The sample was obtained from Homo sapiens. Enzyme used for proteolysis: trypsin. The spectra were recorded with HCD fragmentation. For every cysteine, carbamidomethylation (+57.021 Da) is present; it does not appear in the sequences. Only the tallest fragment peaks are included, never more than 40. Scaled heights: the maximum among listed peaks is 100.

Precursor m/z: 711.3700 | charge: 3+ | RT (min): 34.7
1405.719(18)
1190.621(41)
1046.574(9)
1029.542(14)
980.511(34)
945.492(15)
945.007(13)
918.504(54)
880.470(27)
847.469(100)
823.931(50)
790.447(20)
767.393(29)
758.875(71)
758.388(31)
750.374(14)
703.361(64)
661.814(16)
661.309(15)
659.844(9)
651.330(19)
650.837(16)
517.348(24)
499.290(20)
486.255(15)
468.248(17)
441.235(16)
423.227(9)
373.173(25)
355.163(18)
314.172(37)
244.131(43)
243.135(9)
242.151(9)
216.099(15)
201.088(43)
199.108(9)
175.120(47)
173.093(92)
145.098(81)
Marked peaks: 175.120 is y1 | 517.348 is y4 | 790.447 is y7 | 847.469 is y8 | 918.504 is y9 | 1046.574 is y10 | 1190.621 is y12 | 659.844 is y13++ | 1405.719 is y14 | 703.361 is y14++ | 767.393 is y15++ | 823.931 is y16++ | 880.470 is y17++ | 945.007 is y18++ | 980.511 is y19++ | 173.093 is b2 | 244.131 is b3 | 373.173 is b4 | 486.255 is b5 | 1029.542 is y10-NH3 | 650.837 is y13-H2O++ | 651.330 is y13-NH3++ | 758.388 is y15-H2O++ | 758.875 is y15-NH3++ | 355.163 is b4-H2O | 468.248 is b5-H2O | 145.098 is a2 | 201.088 is int. AE | 216.099 is int. QS | 242.151 is int. LQ | 243.135 is int. EL | 314.172 is int. AEL
Possible identities:
- TAAELLQSQGSQAGGSQ(deam)TLKR (prob. 0.99)
Elemental formula: C87H150N28O34 | Mass error: +0.6 ppm | Explained intensity: 91% | Bond coverage: 14 of 20 | Protein's organism: Homo sapiens | Measured neutral mass: 2131.088 Da | Order not shown by the fragments: T1-A2, G10-S11, G15-Q17, T18-K20